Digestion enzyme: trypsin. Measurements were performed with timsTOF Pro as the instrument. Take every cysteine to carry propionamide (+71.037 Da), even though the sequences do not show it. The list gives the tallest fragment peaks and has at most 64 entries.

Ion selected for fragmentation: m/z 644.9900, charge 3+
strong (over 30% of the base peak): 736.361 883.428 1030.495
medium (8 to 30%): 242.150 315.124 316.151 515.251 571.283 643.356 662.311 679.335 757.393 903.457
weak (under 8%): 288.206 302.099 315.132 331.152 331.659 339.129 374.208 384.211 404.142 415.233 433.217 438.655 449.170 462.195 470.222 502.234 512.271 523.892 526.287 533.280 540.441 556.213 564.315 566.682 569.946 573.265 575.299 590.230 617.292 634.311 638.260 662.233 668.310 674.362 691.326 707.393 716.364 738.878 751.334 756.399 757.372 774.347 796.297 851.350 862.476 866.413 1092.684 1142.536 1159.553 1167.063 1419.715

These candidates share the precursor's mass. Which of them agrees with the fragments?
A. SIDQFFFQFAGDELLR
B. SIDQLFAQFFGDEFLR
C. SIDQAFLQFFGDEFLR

C, peptide SIDQAFLQFFGDEFLR.

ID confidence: 0.99
Labelled peaks:
242.15 internal LQ
288.21 y2
302.10 internal GDE
315.13 internal DQA
316.15 b3
331.66 y5-NH3²⁺
433.22 y7-H2O²⁺
449.17 internal FGDE
462.20 internal DQAF
515.25 b5
564.32 y4
662.31 b6
679.34 y5
736.36 y6
757.39 b7-H2O
866.41 y7-NH3
883.43 y7
903.46 b8
1030.50 y8